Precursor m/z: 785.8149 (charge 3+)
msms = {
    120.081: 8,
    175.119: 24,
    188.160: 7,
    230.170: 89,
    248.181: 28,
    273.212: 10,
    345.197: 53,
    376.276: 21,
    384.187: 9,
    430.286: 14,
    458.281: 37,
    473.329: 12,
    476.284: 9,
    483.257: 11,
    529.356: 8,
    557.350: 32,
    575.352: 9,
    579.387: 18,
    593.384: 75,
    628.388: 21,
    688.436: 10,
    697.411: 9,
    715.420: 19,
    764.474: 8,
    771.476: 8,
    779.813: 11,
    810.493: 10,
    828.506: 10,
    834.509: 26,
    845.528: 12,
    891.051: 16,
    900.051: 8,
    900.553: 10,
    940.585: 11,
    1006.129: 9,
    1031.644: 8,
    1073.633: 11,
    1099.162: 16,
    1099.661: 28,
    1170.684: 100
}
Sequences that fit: {"(tmt)-DLVASLK(tmt)PGTQVIVLSTR": "99%"}
Calculated mass: 2354.4303 Da; Matched intensity: 80%; Backbone bonds with an ion: 12 of 17; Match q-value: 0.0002; Measured neutral mass: 2354.423 Da; Stretches of unproven order: G9-V12, L15-T17
Fragment annotation:
175.119 → y1
476.284 → y4
575.352 → y5
688.436 → y6
1073.633 → y10
1170.684 → y11
764.474 → y12²⁺
900.051 → y15²⁺
1006.129 → y17²⁺
345.197 → b1
458.281 → b2
557.350 → b3
628.388 → b4
715.420 → b5
828.506 → b6
593.384 → b7²⁺
834.509 → b12²⁺
891.051 → b13²⁺
940.585 → b14²⁺
697.411 → b5-H2O
810.493 → b6-H2O
1031.644 → b16-H2O²⁺
430.286 → a2
529.356 → a3
779.813 → precursor-H2O³⁺
384.187 → internal PGTQ
483.257 → internal PGTQV
230.170 → whole tag
900.553 → y15²⁺ M+1

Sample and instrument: The sample was prepared from Homo sapiens. Sample conditions: material: lung tissue; clinical group: never-smoker lung adenocarcinoma without EGFR or ALK alteration; extract: tryptic peptides, high-pH reversed-phase fraction, global proteome; fraction: 4. Proteolytic enzyme: trypsin. For these measurements the instrument was Q Exactive and fragmentation was done by HCD.